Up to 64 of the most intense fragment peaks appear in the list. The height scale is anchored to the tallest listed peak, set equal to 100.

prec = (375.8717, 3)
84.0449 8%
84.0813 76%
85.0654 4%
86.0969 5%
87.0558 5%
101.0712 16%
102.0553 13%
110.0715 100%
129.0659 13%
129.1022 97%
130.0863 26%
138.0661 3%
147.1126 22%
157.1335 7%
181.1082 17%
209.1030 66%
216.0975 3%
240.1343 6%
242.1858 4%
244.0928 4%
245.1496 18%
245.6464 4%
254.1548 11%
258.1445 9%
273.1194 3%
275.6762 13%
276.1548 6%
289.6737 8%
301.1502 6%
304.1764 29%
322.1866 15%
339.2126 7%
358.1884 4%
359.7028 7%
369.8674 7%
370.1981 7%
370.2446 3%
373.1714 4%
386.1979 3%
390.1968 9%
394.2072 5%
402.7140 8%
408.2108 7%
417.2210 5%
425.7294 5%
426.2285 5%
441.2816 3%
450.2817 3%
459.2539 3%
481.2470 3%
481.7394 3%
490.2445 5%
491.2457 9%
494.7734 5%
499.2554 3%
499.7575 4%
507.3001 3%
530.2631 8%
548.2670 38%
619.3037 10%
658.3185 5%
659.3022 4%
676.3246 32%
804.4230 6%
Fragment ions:
| m/z | ion |
|---|---|
| 84.0449 | Imm-E-18 |
| 84.0813 | Imm-K-17 |
| 86.0969 | Imm-L/I |
| 87.0558 | Imm-N |
| 101.0712 | int. GA-28 |
| 102.0553 | Imm-E |
| 110.0715 | Imm-H |
| 129.0659 | int. GA |
| 129.1022 | y(1)-18 |
| 130.0863 | y(1)-17 |
| 147.1126 | y(1) |
| 181.1082 | a(2) |
| 209.1030 | b(2) |
| 216.0975 | int. TN |
| 242.1858 | int. LK |
| 244.0928 | int. NE |
| 245.1496 | b(5)-18^2+ |
| 254.1548 | b(5)^2+ |
| 258.1445 | y(2)-18 |
| 273.1194 | int. GTN |
| 276.1548 | y(2) |
| 289.6737 | b(6)^2+ |
| 301.1502 | y(6)-18^2+ |
| 304.1764 | b(3)-18 |
| 322.1866 | b(3) |
| 359.7028 | b(8)-18^2+ |
| 369.8674 | precursor-18^3+ |
| 370.1981 | precursor-17^3+ |
| 370.2446 | int. ALKG |
| 373.1714 | y(3)-17 |
| 390.1968 | y(3) |
| 402.7140 | y(8)^2+ |
| 425.7294 | b(9)^2+ |
| 426.2285 | b(9)^2+ iso1 |
| 450.2817 | b(4) |
| 459.2539 | y(9)^2+ |
| 481.2470 | b(10)-18^2+ |
| 481.7394 | b(10)-17^2+ |
| 491.2457 | y(4) |
| 494.7734 | y(10)^2+ |
| 507.3001 | b(5) |
| 548.2670 | y(5) |
| 619.3037 | y(6) |
| 658.3185 | y(7)-18 |
| 659.3022 | y(7)-17 |
| 676.3246 | y(7) |
| 804.4230 | y(8) |
Interpretation: HALKGAGTNEK
Posterior probability: 99%
Chemical formula: C47H80N16O16
Monoisotopic mass: 1124.5938 Da
Precursor mass error: -0.5 ppm
Intensity explained: 89%
Bonds covered: 10 of 10
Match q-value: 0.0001
From protein: Annexin A5 (ANXA5, P08758)
Taxon: Homo sapiens
Order not fixed by the main ion series: none

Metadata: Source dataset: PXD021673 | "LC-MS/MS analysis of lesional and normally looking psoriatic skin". The sample comes from Homo sapiens. Punch biopsies homogenised in liquid nitrogen, SDC lysis with TCEP/chloroacetamide, trypsin digestion, SDB-RPS StageTip cleanup; nano-LC on C18 column (55 min gradient), Q Exactive Plus DDA with HCD, label-free MaxQuant quantification. Experimental condition: material: healthy skin; clinical group: healthy volunteer. The proteins were cleaved with trypsin. MS2 fragmentation method: HCD.